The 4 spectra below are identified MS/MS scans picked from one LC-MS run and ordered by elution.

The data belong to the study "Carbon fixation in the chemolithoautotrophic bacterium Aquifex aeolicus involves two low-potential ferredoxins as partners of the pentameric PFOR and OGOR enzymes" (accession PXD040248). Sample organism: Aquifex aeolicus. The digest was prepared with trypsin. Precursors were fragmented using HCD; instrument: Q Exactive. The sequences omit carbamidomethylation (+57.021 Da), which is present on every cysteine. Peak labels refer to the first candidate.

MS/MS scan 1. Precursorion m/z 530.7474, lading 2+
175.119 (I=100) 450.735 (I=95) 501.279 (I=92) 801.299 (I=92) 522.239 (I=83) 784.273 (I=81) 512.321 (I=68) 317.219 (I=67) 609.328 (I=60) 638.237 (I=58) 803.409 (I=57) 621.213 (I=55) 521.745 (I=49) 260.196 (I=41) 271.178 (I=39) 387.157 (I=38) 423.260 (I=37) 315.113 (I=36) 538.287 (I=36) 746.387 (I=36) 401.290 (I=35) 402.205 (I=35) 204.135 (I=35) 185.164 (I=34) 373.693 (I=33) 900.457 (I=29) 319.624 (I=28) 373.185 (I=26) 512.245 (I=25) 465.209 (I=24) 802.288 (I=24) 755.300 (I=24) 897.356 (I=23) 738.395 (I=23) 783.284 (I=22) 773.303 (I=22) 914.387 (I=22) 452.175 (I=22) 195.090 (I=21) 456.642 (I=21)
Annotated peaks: 260.196 y2+; 423.260 y3+; 538.287 y4+; 609.328 y5+; 746.387 y6+; 373.693 y6++; 803.409 y7+; 402.205 y7++; 900.457 y8+; 450.735 y8++; 315.113 b3+; 452.175 b4+; 638.237 b6+; 319.624 b6++; 801.299 b7+; 914.387 b8+; 783.284 b7-H2O+; 773.303 a7+; 521.745 p-H2O++; 522.239 p-NH3++; 195.090 int GH
First choice: CPGHADYIK
Certainty: 0.99
Modified residues: only the fixed ones
Error: -0.5 ppm
Matched intensity: 52%
Backbone bonds with an ion: 8 of 8
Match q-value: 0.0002

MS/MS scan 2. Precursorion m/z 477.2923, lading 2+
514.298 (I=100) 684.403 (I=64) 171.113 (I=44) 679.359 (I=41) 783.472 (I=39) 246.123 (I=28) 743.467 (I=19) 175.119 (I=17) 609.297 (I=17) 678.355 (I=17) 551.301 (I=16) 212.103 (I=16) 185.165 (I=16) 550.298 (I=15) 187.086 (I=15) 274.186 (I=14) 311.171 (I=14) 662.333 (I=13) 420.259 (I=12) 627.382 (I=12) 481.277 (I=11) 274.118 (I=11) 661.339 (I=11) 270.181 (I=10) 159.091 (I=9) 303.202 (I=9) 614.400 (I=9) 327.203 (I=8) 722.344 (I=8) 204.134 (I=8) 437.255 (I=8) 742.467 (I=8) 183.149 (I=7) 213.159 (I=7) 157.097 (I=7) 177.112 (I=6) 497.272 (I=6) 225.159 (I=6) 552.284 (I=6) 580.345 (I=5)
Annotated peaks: 204.134 y2+; 303.202 y3+; 514.298 y5+; 627.382 y6+; 684.403 y7+; 783.472 y8+; 171.113 b2+; 270.181 b3+; 327.203 b4+; 497.272 y5-NH3+; 157.097 int VG; 185.165 int IV-CO; 212.103 int PN; 213.159 int IV; 311.171 int PNV
First choice: GIVGLPNVGK
Certainty: 0.99
Modified residues: none
Error: -0.5 ppm
Matched intensity: 52%
Backbone bonds with an ion: 6 of 9
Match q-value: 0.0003

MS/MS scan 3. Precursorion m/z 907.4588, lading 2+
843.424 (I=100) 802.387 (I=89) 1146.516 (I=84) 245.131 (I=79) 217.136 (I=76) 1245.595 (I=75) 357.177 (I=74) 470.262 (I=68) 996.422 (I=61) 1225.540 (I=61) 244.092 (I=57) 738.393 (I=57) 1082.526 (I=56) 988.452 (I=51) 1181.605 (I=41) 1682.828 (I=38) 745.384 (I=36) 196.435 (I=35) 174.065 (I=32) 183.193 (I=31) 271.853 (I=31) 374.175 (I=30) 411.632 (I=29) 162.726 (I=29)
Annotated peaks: 802.387 y7+; 988.452 y9+; 1146.516 y11+; 1245.595 y12+; 244.092 b3+; 357.177 b4+; 470.262 b5+; 738.393 y7-CH4SO+; 1082.526 y11-CH4SO+
First choice: DGAILVVSAADGPM(+15.99)PQTR
Certainty: 0.90
Modified residues: oxidation on M14
Error: -0.5 ppm
Matched intensity: 46%
Backbone bonds with an ion: 7 of 17
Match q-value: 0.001

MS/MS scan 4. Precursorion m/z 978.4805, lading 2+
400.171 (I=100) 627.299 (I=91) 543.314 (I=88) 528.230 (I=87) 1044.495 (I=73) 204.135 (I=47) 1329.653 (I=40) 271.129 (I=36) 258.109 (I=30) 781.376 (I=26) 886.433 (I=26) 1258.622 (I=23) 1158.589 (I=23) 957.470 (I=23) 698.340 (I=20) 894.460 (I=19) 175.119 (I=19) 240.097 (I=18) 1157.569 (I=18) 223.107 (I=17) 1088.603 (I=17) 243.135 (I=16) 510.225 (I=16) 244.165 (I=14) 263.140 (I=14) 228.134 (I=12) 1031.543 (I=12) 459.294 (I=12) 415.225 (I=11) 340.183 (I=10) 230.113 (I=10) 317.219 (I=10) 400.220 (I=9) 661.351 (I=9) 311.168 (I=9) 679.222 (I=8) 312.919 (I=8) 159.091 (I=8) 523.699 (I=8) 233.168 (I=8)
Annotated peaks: 204.135 y2+; 317.219 y3+; 543.314 y5+; 886.433 y8+; 957.470 y9+; 1044.495 y10+; 1157.569 y11+; 1258.622 y12+; 1329.653 y13+; 271.129 b2+; 400.171 b3+; 528.230 b4+; 627.299 b5+; 698.340 b6+; 510.225 b4-H2O+; 781.376 b7-H2O+; 894.460 b8-H2O+; 243.135 a2+; 228.134 int QV; 230.113 int EQ-CO; 240.097 int EQ-H2O; 258.109 int EQ; 400.220 int QVAT
First choice: (+27.99)-EIEQVATISANNDPEIGK
Certainty: 0.90
Modified residues: formylation on the N-terminus
Error: -1.0 ppm
Matched intensity: 80%
Backbone bonds with an ion: 12 of 17
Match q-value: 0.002